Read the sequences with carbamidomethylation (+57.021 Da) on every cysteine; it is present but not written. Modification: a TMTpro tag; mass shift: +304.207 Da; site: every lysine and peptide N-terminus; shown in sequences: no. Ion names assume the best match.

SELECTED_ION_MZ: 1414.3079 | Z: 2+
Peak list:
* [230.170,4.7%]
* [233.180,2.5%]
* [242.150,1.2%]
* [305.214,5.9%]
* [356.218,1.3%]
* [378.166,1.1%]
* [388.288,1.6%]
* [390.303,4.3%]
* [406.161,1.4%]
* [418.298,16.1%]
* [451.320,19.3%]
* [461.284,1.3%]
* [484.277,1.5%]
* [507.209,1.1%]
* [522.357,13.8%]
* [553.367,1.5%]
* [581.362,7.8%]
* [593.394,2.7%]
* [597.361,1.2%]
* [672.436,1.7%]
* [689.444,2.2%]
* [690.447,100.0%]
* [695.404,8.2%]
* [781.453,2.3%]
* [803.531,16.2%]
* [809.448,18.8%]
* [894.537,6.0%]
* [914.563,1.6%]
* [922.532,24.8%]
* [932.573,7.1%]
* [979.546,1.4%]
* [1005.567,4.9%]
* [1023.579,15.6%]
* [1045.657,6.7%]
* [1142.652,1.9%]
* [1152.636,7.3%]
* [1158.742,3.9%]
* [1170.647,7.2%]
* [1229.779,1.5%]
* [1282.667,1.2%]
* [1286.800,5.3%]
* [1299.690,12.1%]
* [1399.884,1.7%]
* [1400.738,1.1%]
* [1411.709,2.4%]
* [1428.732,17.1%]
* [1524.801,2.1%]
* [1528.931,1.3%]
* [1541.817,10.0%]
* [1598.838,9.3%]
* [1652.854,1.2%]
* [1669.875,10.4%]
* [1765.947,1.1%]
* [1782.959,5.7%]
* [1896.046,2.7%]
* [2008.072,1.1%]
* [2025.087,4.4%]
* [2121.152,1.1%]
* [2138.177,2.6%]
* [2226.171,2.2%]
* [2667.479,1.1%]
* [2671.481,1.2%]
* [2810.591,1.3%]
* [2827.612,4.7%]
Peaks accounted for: 242.150 = int LGA, 305.214 = cleaved tag, 356.218 = int LLE, 378.166 = int TFE, 390.303 = a1, 406.161 = int FEE, 418.298 = b1, 451.320 = y1, 507.209 = int TFEE, 522.357 = y2, 553.367 = a2, 581.362 = b2, 593.394 = y3, 672.436 = y4-H2O, 690.447 = y4, 695.404 = b3, 781.453 = a4, 803.531 = y5, 809.448 = b4, 894.537 = a5, 914.563 = y6-H2O, 922.532 = b5, 932.573 = y6, 1005.567 = b6-H2O, 1023.579 = b6, 1045.657 = y7, 1142.652 = a7, 1152.636 = b7-H2O, 1158.742 = y8, 1170.647 = b7, 1229.779 = y9, 1282.667 = b8-NH3, 1286.800 = y10, 1299.690 = b8, 1399.884 = y11, 1400.738 = a9, 1411.709 = b9-NH3, 1428.732 = b9, 1524.801 = b10-NH3, 1528.931 = y12, 1541.817 = b10, 1598.838 = b11, 1652.854 = b12-NH3, 1669.875 = b12, 1765.947 = b13-NH3, 1782.959 = b13, 1896.046 = b14, 2008.072 = b15-NH3, 2025.087 = b15, 2121.152 = b16-NH3, 2138.177 = b16, 2827.612 = prec
Ranking: {"LYNNITFEELGALLEIPAAK": 0.99}
Modified residues: only the fixed ones
Chemical formula: C119[13C]14H213N25[15N]4O37
Calculated mass: 2826.6028 Da
Mass error: -0.6 ppm
Backbone bonds with an ion: 19 of 19
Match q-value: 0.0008
From protein: COP9 signalosome complex subunit 4 (COPS4, A0A9F2KWV4)
Protein's organism: Python bivittatus
Stretches of unproven order: none

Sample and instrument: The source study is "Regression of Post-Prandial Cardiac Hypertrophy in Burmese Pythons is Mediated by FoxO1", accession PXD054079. Organism: Python bivittatus. Sample conditions: material: heart ventricle tissue; mixed: pooled feeding timepoints (TMT multiplex). Enzyme: trypsin. These spectra were measured on Q Exactive HF-X. Processing: isotope clusters collapsed and converted to charge 1; other peaks left as measured.